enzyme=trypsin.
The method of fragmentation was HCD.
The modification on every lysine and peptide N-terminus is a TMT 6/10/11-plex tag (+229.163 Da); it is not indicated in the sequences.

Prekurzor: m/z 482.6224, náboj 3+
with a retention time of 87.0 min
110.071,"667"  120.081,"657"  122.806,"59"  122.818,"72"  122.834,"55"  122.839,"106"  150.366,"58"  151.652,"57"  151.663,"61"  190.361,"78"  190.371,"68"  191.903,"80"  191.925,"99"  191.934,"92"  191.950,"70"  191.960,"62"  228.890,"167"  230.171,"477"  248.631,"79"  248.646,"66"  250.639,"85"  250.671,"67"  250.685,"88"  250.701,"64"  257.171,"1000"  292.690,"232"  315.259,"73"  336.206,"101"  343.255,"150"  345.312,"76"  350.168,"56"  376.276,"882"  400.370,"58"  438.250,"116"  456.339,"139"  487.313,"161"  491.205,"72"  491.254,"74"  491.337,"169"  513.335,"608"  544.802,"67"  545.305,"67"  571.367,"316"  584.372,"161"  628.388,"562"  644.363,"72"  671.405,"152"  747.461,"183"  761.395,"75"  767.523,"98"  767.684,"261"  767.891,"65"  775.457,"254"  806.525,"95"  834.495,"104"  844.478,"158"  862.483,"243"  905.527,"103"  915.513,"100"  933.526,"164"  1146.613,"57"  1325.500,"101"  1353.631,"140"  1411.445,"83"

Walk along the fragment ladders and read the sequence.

Precursor: m/z 482.6224; charge: 3+; neutral mass: 1444.845 Da.

The y series is read from the C-terminus and starts from water plus a proton (19.018):
y1 376.276: +357.258 = K(+229.16)
y2 513.335: +137.059 = H
y3 584.372: +71.037 = A
y4 671.405: +87.033 = S
From: last y ion; to: whole peptide (MH+); difference: 774.45 = a gap of unknown composition

We read the b series from the N-terminus, starting from a proton (1.007):
b1 343.255: +342.248 = L/I with the terminal +229.16
b2 456.339: +113.084 = L/I
b3 571.367: +115.028 = D
b4 628.388: +57.021 = G
b5 775.457: +147.069 = F
b6 862.483: +87.026 = S
b7 933.526: +71.043 = A
(MH+ - H2O) less the final b ion: 494.32 = a mass that would fit H + K(+229.16)

The peptide in the match is LIDGFSAHK, at 1444.844 Da by calculation. Note that the steps do not separate L from I.

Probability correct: 0.99
What each peak is: 110.071 -> imm. H, 120.081 -> imm. F, 230.171 -> cleaved tag, 257.171 -> y2^2, 292.690 -> y3^2, 315.259 -> a1, 336.206 -> y4^2, 343.255 -> b1, 376.276 -> y1, 438.250 -> y6^2, 456.339 -> b2, 513.335 -> y2, 571.367 -> b3, 584.372 -> y3, 628.388 -> b4, 671.405 -> y4, 747.461 -> a5, 775.457 -> b5, 834.495 -> a6, 844.478 -> b6-H2O, 862.483 -> b6, 905.527 -> a7, 915.513 -> b7-H2O, 933.526 -> b7